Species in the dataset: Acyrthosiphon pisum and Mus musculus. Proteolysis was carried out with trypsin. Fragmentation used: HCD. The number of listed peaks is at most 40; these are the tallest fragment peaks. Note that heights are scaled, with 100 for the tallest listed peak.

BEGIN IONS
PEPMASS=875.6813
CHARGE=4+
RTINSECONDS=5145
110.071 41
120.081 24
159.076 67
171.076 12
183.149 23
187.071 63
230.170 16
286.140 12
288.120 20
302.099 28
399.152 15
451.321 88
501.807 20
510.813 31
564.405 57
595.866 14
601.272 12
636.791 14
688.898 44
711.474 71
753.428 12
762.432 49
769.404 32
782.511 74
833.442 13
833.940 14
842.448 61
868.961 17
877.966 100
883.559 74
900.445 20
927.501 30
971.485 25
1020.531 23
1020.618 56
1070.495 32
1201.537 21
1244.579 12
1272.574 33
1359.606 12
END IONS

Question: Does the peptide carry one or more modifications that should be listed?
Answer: Yes, it carries carbamidomethylation on C8, carbamidomethylation on C18 and a TMTpro tag on K29.

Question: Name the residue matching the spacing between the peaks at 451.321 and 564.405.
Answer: The gap amounts to 113.084; the matching residue is leucine or isoleucine (L/I) at residue mass 113.084.

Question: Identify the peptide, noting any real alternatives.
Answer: DADPILRC(cam)EMASTGEVAC(cam)FGEGIHTAFLK(tmtpro) - 99%

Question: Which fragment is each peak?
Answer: 451.32 = y1 +K(tmtpro), 564.41 = y2 +L, 711.47 = y3 +F, 782.51 = y4 +A, 883.56 = y5 +T, 1020.62 = y6 +H, 510.81 = y6++, 595.87 = y8++ +GI, 688.90 = y10++ +GE, 762.43 = y11++ +F, 842.45 = y12++ +C(cam), 877.97 = y13++ +A, 927.50 = y14++ +V, 1020.53 = y16++ +GE, 187.07 = b2 +DA, 302.10 = b3 +D, 399.15 = b4 +P, 1070.50 = b9, 1201.54 = b10 +M, 601.27 = b10++, 1272.57 = b11 +A, 636.79 = b11++, 1359.61 = b12 +S, 501.81 = y6-H2O++, 753.43 = y11-H2O++, 833.44 = y12-H2O++, 833.94 = y12-NH3++, 868.96 = y13-H2O++, 159.08 = a2, 1244.58 = a11, 286.14 = internal-GEV, 288.12 = internal-TGE, 769.40 = internal-PILRC(cam)E, 110.07 = Imm-H, 120.08 = Imm-F

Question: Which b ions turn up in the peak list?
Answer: b2, b3, b4, b9, b10, b11 and b12.

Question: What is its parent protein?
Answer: Carbamoyl-phosphate synthase [ammonia], mitochondrial (Cps1, Q8C196, Mus musculus), residues 1320 to 1348.

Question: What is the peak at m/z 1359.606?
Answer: The annotation at m/z 1359.606 is b12, which stands for the first 12 residues (DADPILRCEMAS), charge 1+.